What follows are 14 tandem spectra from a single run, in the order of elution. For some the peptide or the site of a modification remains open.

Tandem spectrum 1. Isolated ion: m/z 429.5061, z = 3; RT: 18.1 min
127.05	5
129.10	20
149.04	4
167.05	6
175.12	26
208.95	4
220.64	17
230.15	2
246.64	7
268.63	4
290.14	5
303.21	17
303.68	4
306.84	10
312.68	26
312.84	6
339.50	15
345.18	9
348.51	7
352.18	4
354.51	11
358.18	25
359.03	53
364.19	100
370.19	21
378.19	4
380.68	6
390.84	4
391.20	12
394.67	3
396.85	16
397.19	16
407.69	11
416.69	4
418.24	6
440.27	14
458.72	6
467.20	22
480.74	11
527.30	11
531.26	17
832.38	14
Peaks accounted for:
m/z 175.12: y1
m/z 303.21: y2
m/z 440.27: y3
m/z 220.64: y3++
m/z 527.30: y4
m/z 312.68: y5++
m/z 303.68: y5-H2O++
m/z 396.85: parent-H3PO4+++
Putative peptide: GDS[+79.9663]RS[+79.9663]PSHKR (very strong)
Error: -0.1 ppm

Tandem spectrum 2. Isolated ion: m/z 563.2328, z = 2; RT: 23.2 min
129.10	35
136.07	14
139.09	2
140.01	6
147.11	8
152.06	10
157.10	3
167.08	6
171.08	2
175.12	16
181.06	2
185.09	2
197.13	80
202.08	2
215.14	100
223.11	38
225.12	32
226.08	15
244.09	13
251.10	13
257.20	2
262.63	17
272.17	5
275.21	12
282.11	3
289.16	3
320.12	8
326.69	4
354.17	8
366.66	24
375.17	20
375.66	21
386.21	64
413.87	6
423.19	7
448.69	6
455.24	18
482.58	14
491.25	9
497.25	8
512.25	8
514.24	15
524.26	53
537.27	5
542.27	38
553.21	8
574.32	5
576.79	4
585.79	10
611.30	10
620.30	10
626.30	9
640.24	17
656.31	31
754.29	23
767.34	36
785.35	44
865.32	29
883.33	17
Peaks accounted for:
m/z 175.12: y1
m/z 289.16: y2
m/z 386.21: y3
m/z 553.21: y4
m/z 640.24: y5
m/z 754.29: y6
m/z 883.33: y7
m/z 455.24: y4-H3PO4
m/z 542.27: y5-H3PO4
m/z 656.31: y6-H3PO4
m/z 785.35: y7-H3PO4
m/z 865.32: y7-H2O
m/z 225.12: b2-H2O
m/z 354.17: b3-H2O
m/z 215.14: a2
m/z 514.24: parent-H3PO4++
m/z 202.08: internal NS
m/z 226.08: internal EN-H2O
m/z 244.09: internal EN
Putative peptide: EIENSS[+79.9663]PNR (very strong)
Error: +1.0 ppm

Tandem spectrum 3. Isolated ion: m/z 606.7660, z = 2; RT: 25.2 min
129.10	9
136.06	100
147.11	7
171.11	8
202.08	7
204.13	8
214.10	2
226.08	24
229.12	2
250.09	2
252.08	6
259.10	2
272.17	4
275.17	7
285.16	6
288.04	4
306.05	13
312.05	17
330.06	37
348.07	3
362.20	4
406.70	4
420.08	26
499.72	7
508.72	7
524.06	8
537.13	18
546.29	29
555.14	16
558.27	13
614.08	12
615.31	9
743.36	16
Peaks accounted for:
m/z 147.11: y1
m/z 204.13: y2
m/z 275.17: y3
m/z 362.20: y4
m/z 546.29: y6
m/z 171.11: b2
m/z 285.16: b3
m/z 129.10: y1-H2O
m/z 615.31: y7-H3PO4
m/z 743.36: y9-H3PO4
m/z 259.10: internal GNS
Putative peptide: LGNSGAS[+79.9663]PSSAGK (very strong)
Error: -0.7 ppm

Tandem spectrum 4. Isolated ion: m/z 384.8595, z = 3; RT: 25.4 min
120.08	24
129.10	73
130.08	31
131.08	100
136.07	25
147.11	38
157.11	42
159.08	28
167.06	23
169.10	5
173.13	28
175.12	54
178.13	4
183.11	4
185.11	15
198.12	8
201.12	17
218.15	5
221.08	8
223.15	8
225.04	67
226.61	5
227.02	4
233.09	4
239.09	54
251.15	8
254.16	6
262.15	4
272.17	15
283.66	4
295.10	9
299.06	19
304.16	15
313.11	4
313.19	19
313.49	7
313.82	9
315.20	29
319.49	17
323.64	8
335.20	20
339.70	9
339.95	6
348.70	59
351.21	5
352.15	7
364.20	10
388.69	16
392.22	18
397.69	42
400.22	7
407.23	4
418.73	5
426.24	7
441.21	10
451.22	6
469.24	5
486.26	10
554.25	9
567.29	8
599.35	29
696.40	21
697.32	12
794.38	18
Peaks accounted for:
m/z 147.11: y1
m/z 218.15: y2
m/z 315.20: y3
m/z 697.32: y6
m/z 794.38: y7
m/z 397.69: y7++
m/z 441.21: y8++
m/z 159.08: b2
m/z 129.10: y1-H2O
m/z 130.08: y1-NH3
m/z 201.12: y2-NH3
m/z 233.09: y4-NH3++
m/z 599.35: y6-H3PO4
m/z 696.40: y7-H3PO4
m/z 348.70: y7-H3PO4++
m/z 388.69: y7-H2O++
m/z 392.22: y8-H3PO4++
m/z 131.08: a2
m/z 169.10: internal PA
m/z 313.19: internal PSK
m/z 400.22: internal SPSK
Putative peptide: SALSPSKS[+79.9663]PAK (moderate) or SALSPS[+79.9663]KSPAK (very weak)

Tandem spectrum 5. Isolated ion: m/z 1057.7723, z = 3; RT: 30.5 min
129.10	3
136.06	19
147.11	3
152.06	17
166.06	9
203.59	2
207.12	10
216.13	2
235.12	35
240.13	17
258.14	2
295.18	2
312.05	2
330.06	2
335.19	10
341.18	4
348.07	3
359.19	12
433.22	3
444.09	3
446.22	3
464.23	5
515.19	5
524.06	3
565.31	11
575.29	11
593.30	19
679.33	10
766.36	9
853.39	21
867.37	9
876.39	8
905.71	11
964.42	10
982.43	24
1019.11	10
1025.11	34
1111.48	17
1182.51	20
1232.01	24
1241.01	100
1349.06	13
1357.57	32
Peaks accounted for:
m/z 147.11: y1
m/z 335.19: y3
m/z 464.23: y4
m/z 679.33: y6
m/z 766.36: y7
m/z 853.39: y8
m/z 982.43: y9
m/z 1111.48: y10
m/z 1182.51: y11
m/z 258.14: b3
m/z 359.19: b4
m/z 593.30: b6
m/z 876.39: b17++
m/z 129.10: y1-H2O
m/z 216.13: y2-H2O
m/z 446.22: y4-H2O
m/z 964.42: y9-H2O
m/z 1241.01: y24-H3PO4++
m/z 240.13: b3-H2O
m/z 341.18: b4-H2O
m/z 575.29: b6-H2O
m/z 565.31: a6
m/z 1025.11: parent-H3PO4+++
m/z 207.12: internal PH-CO
m/z 235.12: internal PH
m/z 433.22: internal TPHP
m/z 515.19: internal PAAC[+57.0215]D
Putative peptide: GSLTPHPAAC[+57.0215]DKDGQTDS[+79.9663]AAEESSSQETSK (moderate) or GSLTPHPAAC[+57.0215]DKDGQT[+79.9663]DSAAEESSSQETSK (very weak)

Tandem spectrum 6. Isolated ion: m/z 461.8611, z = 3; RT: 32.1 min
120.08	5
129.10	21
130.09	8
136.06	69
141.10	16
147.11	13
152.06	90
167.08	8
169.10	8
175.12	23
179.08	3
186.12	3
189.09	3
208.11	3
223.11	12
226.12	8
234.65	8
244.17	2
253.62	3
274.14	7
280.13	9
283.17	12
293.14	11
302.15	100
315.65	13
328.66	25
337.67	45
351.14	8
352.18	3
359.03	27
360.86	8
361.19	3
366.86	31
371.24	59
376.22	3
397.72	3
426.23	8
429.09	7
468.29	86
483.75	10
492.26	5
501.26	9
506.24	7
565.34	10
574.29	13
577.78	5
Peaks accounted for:
m/z 175.12: y1
m/z 371.24: y3
m/z 186.12: y3++
m/z 468.29: y4
m/z 234.65: y4++
m/z 565.34: y5
m/z 283.17: y5++
m/z 169.10: b2
m/z 141.10: a2
Putative peptide: APQTS[+79.9663]SS[+79.9663]PPPVR (very weak) or APQT[+79.9663]SSS[+79.9663]PPPVR (very weak) or APQTSS[+79.9663]S[+79.9663]PPPVR (very weak) or APQTS[+79.9663]S[+79.9663]SPPPVR (very weak)

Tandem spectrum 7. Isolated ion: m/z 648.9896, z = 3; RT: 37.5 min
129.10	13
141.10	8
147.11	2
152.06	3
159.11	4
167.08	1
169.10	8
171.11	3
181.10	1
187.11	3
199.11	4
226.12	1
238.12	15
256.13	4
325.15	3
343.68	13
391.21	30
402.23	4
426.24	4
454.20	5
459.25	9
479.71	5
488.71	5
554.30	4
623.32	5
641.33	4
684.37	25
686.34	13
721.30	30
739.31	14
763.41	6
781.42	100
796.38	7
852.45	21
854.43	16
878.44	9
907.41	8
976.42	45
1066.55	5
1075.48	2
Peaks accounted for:
m/z 147.11: y1
m/z 402.23: y4
m/z 459.25: y5
m/z 684.37: y7
m/z 781.42: y8
m/z 391.21: y8++
m/z 852.45: y9
m/z 739.31: b6
m/z 907.41: b8
m/z 454.20: b8++
m/z 129.10: y1-H2O
m/z 763.41: y8-H2O
m/z 426.24: b4-H3PO4
m/z 554.30: b5-H3PO4
m/z 641.33: b6-H3PO4
m/z 721.30: b6-H2O
m/z 976.42: b9-H2O
m/z 488.71: b9-H2O++
m/z 1075.48: b10-H2O
m/z 1066.55: b11-H3PO4
m/z 141.10: internal PA-CO
m/z 159.11: internal SV-CO
m/z 169.10: internal PA
m/z 171.11: internal VA
m/z 187.11: internal SV
m/z 226.12: internal PQ
m/z 238.12: internal SPA-H2O
m/z 256.13: internal SPA
Putative peptide: RSS[+79.9663]LQSPASVAPPQGPGTK (weak) or RS[+79.9663]SLQSPASVAPPQGPGTK (weak)

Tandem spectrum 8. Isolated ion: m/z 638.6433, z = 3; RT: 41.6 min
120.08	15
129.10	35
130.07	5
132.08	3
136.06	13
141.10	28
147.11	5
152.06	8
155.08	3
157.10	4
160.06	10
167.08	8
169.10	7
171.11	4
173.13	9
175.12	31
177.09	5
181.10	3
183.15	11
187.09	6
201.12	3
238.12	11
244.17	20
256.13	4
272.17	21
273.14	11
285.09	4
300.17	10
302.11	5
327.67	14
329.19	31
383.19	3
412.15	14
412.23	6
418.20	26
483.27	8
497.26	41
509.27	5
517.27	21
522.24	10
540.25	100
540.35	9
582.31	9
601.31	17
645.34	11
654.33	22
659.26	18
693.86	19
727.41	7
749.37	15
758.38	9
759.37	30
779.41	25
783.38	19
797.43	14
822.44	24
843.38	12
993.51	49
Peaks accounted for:
m/z 175.12: y1
m/z 418.20: y4
m/z 517.27: y5
m/z 654.33: y6
m/z 327.67: y6++
m/z 783.38: y7
m/z 993.51: y9
m/z 497.26: y9++
m/z 582.31: y11++
m/z 383.19: y7-H2O++
Putative peptide: KT[+79.9663]PSQEGLPLEHVAGDR (moderate) or KTPS[+79.9663]QEGLPLEHVAGDR (very weak)

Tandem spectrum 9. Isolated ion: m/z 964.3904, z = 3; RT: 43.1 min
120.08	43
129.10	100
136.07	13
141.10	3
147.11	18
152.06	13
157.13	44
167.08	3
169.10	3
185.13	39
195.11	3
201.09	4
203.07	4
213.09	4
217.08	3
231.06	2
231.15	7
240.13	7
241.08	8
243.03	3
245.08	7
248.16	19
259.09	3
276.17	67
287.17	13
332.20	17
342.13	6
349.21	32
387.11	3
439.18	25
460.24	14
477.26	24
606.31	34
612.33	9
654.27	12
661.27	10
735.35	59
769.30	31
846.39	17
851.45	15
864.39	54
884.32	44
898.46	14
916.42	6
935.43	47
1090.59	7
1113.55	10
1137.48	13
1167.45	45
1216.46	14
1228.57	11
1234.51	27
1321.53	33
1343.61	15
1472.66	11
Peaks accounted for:
m/z 147.11: y1
m/z 248.16: y2
m/z 349.21: y3
m/z 477.26: y4
m/z 606.31: y5
m/z 735.35: y6
m/z 864.39: y7
m/z 935.43: y8
m/z 1137.48: y10
m/z 185.13: b2
m/z 332.20: b3
m/z 898.46: b8
m/z 1113.55: b10
m/z 1228.57: b11
m/z 1343.61: b12
m/z 1472.66: b13
m/z 129.10: y1-H2O
m/z 460.24: y4-NH3
m/z 846.39: y7-H2O
m/z 1234.51: y11-H2O
m/z 1321.53: y12-H3PO4
m/z 661.27: y12-H3PO4++
m/z 1167.45: y21-H3PO4++
m/z 157.13: a2
m/z 195.11: internal PP
m/z 201.09: internal AE
m/z 203.07: internal DS
m/z 217.08: internal ED-CO
m/z 231.06: internal DD
m/z 241.08: internal EE-H2O
m/z 245.08: internal ED
m/z 259.09: internal EE
m/z 276.17: internal FK
m/z 342.13: internal PED
m/z 439.18: internal PPED
m/z 654.27: internal PPEDSQ
m/z 120.08: immonium F
Putative peptide: ALFKPPEDSQDDES[+79.9663]DSDAEEEQTTK (moderate) or ALFKPPEDSQDDESDS[+79.9663]DAEEEQTTK (very weak)

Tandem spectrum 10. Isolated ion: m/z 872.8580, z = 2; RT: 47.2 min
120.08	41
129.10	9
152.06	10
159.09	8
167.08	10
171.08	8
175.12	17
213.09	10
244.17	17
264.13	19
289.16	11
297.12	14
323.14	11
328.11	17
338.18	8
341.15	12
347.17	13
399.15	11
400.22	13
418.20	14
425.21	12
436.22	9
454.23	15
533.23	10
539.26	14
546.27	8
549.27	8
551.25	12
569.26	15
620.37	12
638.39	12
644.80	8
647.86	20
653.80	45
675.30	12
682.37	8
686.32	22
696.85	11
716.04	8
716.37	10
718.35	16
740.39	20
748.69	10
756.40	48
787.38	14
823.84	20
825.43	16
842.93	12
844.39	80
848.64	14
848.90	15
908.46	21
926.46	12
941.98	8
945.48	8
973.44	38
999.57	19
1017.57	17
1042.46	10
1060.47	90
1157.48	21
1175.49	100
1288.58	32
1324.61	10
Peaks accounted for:
m/z 175.12: y1
m/z 338.18: y2
m/z 425.21: y3
m/z 539.26: y4
m/z 686.32: y5
m/z 787.38: y6
m/z 844.39: y7
m/z 973.44: y8
m/z 1060.47: y9
m/z 1175.49: y10
m/z 1288.58: y11
m/z 1042.46: y9-H2O
m/z 1157.48: y10-H2O
m/z 171.08: b2-H3PO4
m/z 120.08: immonium F
Putative peptide: TS[+79.9663]STLDSEGTFNSYR (weak) or T[+79.9663]SSTLDSEGTFNSYR (very weak) or TSS[+79.9663]TLDSEGTFNSYR (very weak) or TSST[+79.9663]LDSEGTFNSYR (very weak)

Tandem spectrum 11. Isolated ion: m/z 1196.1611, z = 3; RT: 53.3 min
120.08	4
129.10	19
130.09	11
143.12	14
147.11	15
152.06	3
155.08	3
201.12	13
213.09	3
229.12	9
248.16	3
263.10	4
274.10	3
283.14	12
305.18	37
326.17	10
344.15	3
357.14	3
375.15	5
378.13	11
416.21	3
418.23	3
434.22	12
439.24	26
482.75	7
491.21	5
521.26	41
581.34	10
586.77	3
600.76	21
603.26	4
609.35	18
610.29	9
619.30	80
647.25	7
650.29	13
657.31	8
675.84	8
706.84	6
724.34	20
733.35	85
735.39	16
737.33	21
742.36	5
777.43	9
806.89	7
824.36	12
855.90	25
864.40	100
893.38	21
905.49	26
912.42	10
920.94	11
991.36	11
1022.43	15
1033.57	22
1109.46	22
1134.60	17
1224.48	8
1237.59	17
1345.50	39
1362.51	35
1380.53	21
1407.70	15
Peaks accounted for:
m/z 147.11: y1
m/z 248.16: y2
m/z 305.18: y3
m/z 434.22: y4
m/z 521.26: y5
m/z 650.29: y6
m/z 737.33: y7
m/z 824.36: y8
m/z 991.36: y9
m/z 609.35: b6
m/z 905.49: b9
m/z 1134.60: b12
m/z 1407.70: b15
m/z 129.10: y1-H2O
m/z 130.09: y1-NH3
m/z 416.21: y4-H2O
m/z 893.38: y9-H3PO4
m/z 1022.43: y10-H3PO4
m/z 1109.46: y11-H3PO4
m/z 1224.48: y12-H3PO4
m/z 143.12: a2
m/z 274.10: internal GTD
m/z 283.14: internal PGQ
m/z 344.15: internal DLD
m/z 375.15: internal TGTD
m/z 378.13: internal DFD
m/z 439.24: internal PGQR
m/z 491.21: internal DLDF
m/z 120.08: immonium F
Putative peptide: VAPGQRPAQGATGTDLDFDLS[+79.9663]SDSES[+79.9663]SSESEGTK (weak) or VAPGQRPAQGATGTDLDFDLSS[+79.9663]DSES[+79.9663]SSESEGTK (very weak)

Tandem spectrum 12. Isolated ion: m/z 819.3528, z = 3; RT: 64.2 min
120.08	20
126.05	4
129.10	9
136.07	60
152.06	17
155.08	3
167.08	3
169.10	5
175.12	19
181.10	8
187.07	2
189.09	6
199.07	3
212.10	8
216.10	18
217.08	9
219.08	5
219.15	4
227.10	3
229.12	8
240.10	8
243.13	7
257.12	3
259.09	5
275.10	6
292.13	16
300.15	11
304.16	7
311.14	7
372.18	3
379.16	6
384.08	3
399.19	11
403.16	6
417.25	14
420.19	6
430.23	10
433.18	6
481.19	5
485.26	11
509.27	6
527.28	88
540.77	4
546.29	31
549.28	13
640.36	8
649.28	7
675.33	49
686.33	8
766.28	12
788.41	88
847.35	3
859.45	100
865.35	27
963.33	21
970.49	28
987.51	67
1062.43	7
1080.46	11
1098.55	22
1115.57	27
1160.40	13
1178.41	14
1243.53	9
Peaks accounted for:
m/z 175.12: y1
m/z 304.16: y2
m/z 417.25: y3
m/z 546.29: y4
m/z 675.33: y5
m/z 788.41: y6
m/z 859.45: y7
m/z 430.23: y7++
m/z 987.51: y8
m/z 1115.57: y9
m/z 217.08: b2
m/z 384.08: b3
m/z 963.33: b8
m/z 1178.41: b10
m/z 970.49: y8-NH3
m/z 485.26: y8-H2O++
m/z 1098.55: y9-NH3
m/z 549.28: y9-H2O++
m/z 199.07: b2-H2O
m/z 766.28: b7-H3PO4
m/z 865.35: b8-H3PO4
m/z 433.18: b8-H3PO4++
m/z 1160.40: b10-H2O
m/z 189.09: a2
m/z 216.10: internal SQ
m/z 243.13: internal LE
m/z 257.12: internal QQ
m/z 259.09: internal EE
m/z 292.13: internal QY
m/z 372.18: internal LEE
m/z 379.16: internal SQY
m/z 420.19: internal QYQ
m/z 481.19: internal PDHM
m/z 136.07: immonium Y
Putative peptide: SES[+79.9663]PDHMVSQYQQALEEIER (strong)
Error: +0.1 ppm

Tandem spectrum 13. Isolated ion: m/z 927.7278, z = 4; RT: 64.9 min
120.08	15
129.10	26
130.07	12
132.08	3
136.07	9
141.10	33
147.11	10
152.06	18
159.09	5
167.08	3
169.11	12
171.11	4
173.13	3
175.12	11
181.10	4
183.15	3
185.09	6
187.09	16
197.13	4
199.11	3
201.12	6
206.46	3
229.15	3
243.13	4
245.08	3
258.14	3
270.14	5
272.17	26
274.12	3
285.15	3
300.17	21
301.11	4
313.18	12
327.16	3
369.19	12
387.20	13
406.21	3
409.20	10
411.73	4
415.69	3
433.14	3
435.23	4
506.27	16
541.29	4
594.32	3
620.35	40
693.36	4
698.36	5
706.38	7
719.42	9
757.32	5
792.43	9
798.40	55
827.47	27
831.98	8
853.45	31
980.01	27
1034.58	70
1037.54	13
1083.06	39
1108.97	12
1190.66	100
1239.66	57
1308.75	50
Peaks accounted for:
m/z 175.12: y1
m/z 272.17: y2
m/z 827.47: y8
m/z 1308.75: y13
m/z 831.98: y16++
m/z 1239.66: y24++
m/z 300.17: b2
m/z 387.20: b3
m/z 1034.58: y21-H3PO4++
m/z 1190.66: y24-H3PO4++
m/z 369.19: b3-H2O
m/z 167.08: internal PS-H2O
m/z 171.11: internal LG
m/z 173.13: internal SL-CO
m/z 185.09: internal PS
m/z 201.12: internal SL
m/z 258.14: internal EK
m/z 274.12: internal WS
m/z 285.15: internal LGN
m/z 301.11: internal GQD
m/z 313.18: internal PSK
m/z 433.14: internal DDMA
m/z 159.09: immonium W
Putative peptide: LWSLGQDDMAIPSKPPAAS[+79.9663]PEKPSALLGNSLALPR (strong)
Error: +0.7 ppm

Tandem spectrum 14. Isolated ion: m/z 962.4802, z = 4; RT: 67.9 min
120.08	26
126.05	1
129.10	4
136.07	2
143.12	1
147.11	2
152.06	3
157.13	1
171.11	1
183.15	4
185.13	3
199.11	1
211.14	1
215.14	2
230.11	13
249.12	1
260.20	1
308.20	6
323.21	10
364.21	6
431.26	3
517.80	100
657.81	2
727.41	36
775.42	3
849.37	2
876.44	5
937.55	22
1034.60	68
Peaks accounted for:
m/z 147.11: y1
m/z 260.20: y2
m/z 431.26: y4
m/z 727.41: y8
m/z 364.21: y8++
m/z 937.55: y10
m/z 1034.60: y11
m/z 517.80: y11++
m/z 249.12: b2
m/z 129.10: y1-H2O
m/z 849.37: b8-H3PO4
m/z 143.12: internal LG-CO
m/z 171.11: internal LG
m/z 183.15: internal PL-CO
m/z 199.11: internal PT
m/z 211.14: internal PL
m/z 230.11: internal QT
m/z 308.20: internal PPL
m/z 323.21: internal PPK
m/z 120.08: immonium F
Putative peptide: FTSSQTQS[+79.9663]PTPPKPPSPSFELGLSSFPPLPGAAGNLK (very weak) or FTSSQTQSPTPPKPPS[+79.9663]PSFELGLSSFPPLPGAAGNLK (very weak) or FTSSQTQSPT[+79.9663]PPKPPSPSFELGLSSFPPLPGAAGNLK (very weak)

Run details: The specimen is from Homo sapiens. Recorded for this sample: material: cancer cell line. Peptides were produced with trypsin as the protease. The spectra were recorded on Q Exactive Plus.